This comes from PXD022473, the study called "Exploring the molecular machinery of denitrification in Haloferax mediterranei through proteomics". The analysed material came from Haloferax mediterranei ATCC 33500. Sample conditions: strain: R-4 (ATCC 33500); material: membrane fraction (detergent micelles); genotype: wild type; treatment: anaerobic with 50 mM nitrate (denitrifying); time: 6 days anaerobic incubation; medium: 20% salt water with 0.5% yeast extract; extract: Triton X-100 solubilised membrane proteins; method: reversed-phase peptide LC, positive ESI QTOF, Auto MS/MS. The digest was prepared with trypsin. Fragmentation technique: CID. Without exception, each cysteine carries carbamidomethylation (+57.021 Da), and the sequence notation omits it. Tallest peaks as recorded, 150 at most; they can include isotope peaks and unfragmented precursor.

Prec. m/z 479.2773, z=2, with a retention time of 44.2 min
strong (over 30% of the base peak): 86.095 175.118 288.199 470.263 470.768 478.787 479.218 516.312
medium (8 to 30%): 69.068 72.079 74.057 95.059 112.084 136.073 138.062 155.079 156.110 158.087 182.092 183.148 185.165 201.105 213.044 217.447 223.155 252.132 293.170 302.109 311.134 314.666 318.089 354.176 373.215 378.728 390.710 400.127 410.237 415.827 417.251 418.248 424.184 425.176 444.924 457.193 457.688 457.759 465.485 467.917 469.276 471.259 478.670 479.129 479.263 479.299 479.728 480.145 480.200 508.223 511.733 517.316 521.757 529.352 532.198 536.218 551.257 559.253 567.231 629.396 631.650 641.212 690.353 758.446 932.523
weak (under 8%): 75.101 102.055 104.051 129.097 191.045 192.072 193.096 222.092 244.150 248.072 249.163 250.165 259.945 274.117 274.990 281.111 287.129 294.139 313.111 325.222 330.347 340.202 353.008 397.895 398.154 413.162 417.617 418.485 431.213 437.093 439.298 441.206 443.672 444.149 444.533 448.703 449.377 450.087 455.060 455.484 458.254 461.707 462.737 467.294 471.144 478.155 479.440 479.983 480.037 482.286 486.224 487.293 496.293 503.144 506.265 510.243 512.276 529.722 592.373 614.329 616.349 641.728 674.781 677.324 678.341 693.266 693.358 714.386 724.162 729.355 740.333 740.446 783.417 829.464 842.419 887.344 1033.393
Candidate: QAELVEIR
Probability correct: 90%
Modified residues: none
Chemical formula: C41H72N12O14
Calculated mass: 956.5291 Da
Precursor mass error: +11.4 ppm
Bond coverage: 7 of 7
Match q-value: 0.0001
Species: Haloferax mediterranei
Peak assignments: 72.079 imm. V, 86.095 imm. L/I, 102.055 imm. E, 175.118 y1, 182.092 b2-H2O, 288.199 y2, 311.134 b3-H2O, 417.251 y3, 470.263 precursor-H2O++, 470.768 precursor-H2O++ M+1, 516.312 y4, 517.316 y4 M+1, 629.396 y5, 758.446 y6, 783.417 b7, 829.464 y7